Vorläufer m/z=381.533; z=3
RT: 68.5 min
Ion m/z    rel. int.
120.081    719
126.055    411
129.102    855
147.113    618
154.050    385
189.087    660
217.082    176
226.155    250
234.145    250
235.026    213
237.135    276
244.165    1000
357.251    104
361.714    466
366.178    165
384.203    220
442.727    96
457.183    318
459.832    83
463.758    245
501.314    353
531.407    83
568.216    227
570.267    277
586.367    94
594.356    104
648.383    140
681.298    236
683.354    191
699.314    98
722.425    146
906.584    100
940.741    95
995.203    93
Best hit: SEGFHDILPK, very high
PTMs: none; Theoretical neutral mass: 1141.5768 Da; Matched intensity: 59%; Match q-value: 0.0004; Protein: MAP7 domain-containing protein 3 (MAP7D3, Q8IWC1); Location: 860-869
Labelled peaks: y1 (147.113), y2 (244.165), y3 (357.251), y6 (722.425), y6 2+ (361.714), y8 2+ (463.758), b2 (217.082), y1-H2O (129.102), y2-H2O (226.155), a2 (189.087), internal HDI (366.178), internal GFHD (457.183), Imm-F (120.081)

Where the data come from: Derived from Homo sapiens. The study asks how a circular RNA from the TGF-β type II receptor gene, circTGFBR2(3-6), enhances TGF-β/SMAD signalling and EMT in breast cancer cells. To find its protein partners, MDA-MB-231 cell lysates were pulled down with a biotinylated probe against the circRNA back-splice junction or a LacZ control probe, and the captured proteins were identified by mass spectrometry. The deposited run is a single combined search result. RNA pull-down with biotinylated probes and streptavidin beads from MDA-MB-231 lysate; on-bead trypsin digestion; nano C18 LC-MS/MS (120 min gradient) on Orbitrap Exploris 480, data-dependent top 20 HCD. Sample conditions: strain: MDA-MB-231; material: cell lysate; extract: RNA pull-down with biotinylated antisense probe, on-bead tryptic digest. Cleavage enzyme: trypsin. MS2 spectra: HCD, acquired on Orbitrap Exploris 480.